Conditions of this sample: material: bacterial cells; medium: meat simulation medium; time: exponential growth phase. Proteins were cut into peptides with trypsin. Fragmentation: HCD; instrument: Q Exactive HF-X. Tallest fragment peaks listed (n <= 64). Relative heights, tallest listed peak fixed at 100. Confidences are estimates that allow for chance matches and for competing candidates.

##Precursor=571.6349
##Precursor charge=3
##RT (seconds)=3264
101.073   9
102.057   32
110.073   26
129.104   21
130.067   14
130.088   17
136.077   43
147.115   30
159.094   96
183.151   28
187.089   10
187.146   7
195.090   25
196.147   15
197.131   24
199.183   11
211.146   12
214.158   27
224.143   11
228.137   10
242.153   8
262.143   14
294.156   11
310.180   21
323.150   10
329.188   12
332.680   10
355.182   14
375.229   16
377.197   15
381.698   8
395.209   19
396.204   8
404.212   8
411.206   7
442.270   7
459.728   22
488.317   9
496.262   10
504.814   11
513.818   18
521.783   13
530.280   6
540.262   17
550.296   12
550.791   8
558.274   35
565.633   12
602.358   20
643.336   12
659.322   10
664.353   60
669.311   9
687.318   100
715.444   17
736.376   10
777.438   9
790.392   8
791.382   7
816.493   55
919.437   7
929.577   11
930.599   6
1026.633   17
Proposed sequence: QLWWGHQIPAWYK
ID confidence: very high, 99%
Chemical formula: C86H113N21O17; Theoretical neutral mass: 1711.8623 Da; Error: +12.0 ppm; Share of listed intensity explained: 48%; Bonds covered: 9 of 12; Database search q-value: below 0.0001; Observed mass: 1711.883 Da; Order not fixed by the main ion series: Q1-L2, H6-Q7, P9-A10
Peaks accounted for: {"147.115": "y1 +K", "310.180": "y2 +Y", "496.262": "y3 +W", "664.353": "y5 +PA", "332.680": "y5++", "777.438": "y6 +I", "521.783": "y8++ +HQ", "550.296": "y9++ +G", "643.336": "y10++ +W", "736.376": "y11++ +W", "242.153": "b2 +QL", "129.104": "y1-H2O", "130.088": "y1-NH3", "224.143": "b2-H2O", "411.206": "b3-NH3", "790.392": "b6-H2O", "919.437": "b7-NH3", "459.728": "b7-H2O++", "101.073": "a1", "214.158": "a2", "565.633": "precursor-H2O+++", "183.151": "internal IP-CO", "211.146": "internal IP", "323.150": "internal GHQ", "355.182": "internal PAW", "110.073": "imm. H", "136.077": "imm. Y", "159.094": "imm. W"}
Probable second peptide in the scan: HGVTYEPLTLNILDK (3+), giving b2 195.090, y2 262.143, y3 375.229, b4 395.209, y4 488.317, b5 558.274, y5 602.358, b6 687.318, y6 715.444, y7 816.493, y8 929.577, y9 1026.633